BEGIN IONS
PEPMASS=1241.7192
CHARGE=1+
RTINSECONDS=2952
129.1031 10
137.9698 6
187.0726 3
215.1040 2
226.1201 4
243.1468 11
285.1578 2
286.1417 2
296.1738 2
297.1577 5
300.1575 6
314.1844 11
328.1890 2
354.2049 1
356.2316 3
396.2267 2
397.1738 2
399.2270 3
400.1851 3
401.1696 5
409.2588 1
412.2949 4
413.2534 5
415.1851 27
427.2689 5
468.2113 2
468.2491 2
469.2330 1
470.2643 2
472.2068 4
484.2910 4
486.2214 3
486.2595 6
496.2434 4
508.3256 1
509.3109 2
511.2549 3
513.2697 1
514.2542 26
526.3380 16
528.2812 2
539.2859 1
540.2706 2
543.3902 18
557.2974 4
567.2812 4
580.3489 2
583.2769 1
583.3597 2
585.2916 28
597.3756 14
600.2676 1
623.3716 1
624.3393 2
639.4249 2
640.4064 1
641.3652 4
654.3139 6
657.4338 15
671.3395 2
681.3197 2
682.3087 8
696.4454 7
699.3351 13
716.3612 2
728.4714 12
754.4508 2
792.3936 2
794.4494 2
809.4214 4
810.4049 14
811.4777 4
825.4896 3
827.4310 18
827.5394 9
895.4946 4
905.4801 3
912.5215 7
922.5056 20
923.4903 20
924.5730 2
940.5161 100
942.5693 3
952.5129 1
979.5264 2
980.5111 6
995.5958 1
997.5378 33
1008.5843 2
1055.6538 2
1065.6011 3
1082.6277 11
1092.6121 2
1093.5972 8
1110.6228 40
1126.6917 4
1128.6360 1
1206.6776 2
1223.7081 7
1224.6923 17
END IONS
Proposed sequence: DALDVANKIGII (very strong, 99%)
PTMs: none; Theoretical neutral mass: 1240.7027 Da; Error: +7.4 ppm; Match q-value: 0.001; Protein's organism: Homo sapiens; Neutral mass: 1240.712 Da; Stretches of unproven order: none
Interpreted peaks: 187.07: b_2, 215.10: internal DV, 243.15: internal NK, 285.16: internal VAN, 286.14: internal DVA, 300.16: b_3, 314.18: internal ANK, 328.19: internal LDV, 356.23: internal NKI, 399.23: internal ALDV, 400.19: internal DVAN, 412.29: internal KIGI, 413.25: internal VANK, 415.19: b_4, 427.27: internal ANKI, 486.26: a_5, 514.25: b_5, 543.39: y_5, 557.30: a_6, 567.28: b_6-H2O, 585.29: b_6, 640.41: y_6-NH3, 657.43: y_6, 671.34: a_7, 681.32: b_7-H2O, 682.31: b_7-NH3, 699.34: b_7, 728.47: y_7, 809.42: b_8-H2O, 810.40: b_8-NH3, 827.43: b_8, 827.54: y_8, 912.52: a_9, 922.51: b_9-H2O, 923.49: b_9-NH3, 940.52: b_9, 942.57: y_9, 979.53: b_10-H2O, 980.51: b_10-NH3, 997.54: b_10, 1055.65: y_10, 1082.63: a_11, 1092.61: b_11-H2O, 1093.60: b_11-NH3, 1110.62: b_11, 1126.69: y_11, 1223.71: precursor-H2O, 1224.69: precursor-NH3

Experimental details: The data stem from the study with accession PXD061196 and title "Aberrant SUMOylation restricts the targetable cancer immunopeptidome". The sample analysed here came from Homo sapiens. The sample: strain: Karpas-1106P; material: cells (cell line); health: primary mediastinal large B-cell lymphoma; extract: HLA class-I bound peptides (W6/32 immunopurification). Protease: none. Mass spectrometer: Q Exactive. Fragmentation method: HCD.